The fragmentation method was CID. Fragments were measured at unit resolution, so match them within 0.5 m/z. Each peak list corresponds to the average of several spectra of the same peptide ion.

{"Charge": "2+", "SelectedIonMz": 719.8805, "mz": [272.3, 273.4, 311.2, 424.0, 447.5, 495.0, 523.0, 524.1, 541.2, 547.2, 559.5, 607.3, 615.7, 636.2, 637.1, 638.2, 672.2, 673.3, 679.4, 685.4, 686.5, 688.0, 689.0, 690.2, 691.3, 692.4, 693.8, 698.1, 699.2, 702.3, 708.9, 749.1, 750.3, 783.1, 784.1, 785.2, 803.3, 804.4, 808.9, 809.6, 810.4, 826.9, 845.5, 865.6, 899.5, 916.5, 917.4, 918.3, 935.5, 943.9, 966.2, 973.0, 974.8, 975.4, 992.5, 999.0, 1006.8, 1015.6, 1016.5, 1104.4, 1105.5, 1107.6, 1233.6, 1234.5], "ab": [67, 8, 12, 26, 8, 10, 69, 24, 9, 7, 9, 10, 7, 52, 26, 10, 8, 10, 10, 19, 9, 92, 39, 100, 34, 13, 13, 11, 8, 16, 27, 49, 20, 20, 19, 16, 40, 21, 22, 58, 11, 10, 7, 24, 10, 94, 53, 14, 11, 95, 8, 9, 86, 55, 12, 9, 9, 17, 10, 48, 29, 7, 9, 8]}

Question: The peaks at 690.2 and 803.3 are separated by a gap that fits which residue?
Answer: Peak-to-peak difference 113.1; matches leucine or isoleucine (L/I), residue mass 113.1.

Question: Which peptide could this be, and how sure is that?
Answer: Q[-17.0265]QALVLINEDNAK 99%

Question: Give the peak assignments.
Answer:
- b3, 311.2
- b4, 424.0
- a5, 495.0
- b5, 523.0
- b5 iso1, 524.1
- b6, 636.2
- b6 iso1, 637.1
- y6-H2O, 672.2
- y6, 690.2
- y6 iso1, 691.3
- b7, 749.1
- y7, 803.3
- y7 iso1, 804.4
- b8-H2O, 845.5
- y8, 916.5
- y8 iso1, 917.4
- b9-NH3, 975.4
- b9, 992.5
- y9, 1015.6
- y9 iso1, 1016.5
- b10, 1107.6

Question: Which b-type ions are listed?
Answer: b3, b4, b5, b6, b7, b9 and b10.